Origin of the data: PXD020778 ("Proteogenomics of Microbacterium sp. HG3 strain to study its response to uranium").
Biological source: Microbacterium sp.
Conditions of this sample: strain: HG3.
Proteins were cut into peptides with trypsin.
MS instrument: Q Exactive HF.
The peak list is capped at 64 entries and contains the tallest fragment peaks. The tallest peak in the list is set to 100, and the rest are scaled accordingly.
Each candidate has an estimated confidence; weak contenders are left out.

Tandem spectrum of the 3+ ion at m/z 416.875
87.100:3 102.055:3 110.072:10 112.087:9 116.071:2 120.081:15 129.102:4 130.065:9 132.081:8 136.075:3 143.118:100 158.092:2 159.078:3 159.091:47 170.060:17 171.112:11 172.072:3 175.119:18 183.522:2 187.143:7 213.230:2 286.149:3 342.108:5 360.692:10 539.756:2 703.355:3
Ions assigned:
y1	175.119
y5^2	360.692
y8^2	539.756
b2	171.112
y1-NH3	158.092
y5-NH3	703.355
a2	143.118
internal ER	286.149
E immonium	102.055
R-NH3 immonium	112.087
Y immonium	136.075
W immonium	159.091
Match: GIWGDPERYR
Reliability: highly likely, 85%
Not ruled out: none found
Modified residues: none; Molecular formula: C56H81N17O16; Calculated monoisotopic mass: 1247.6047 Da; Matched intensity: 70%; Bonds covered: 3 of 9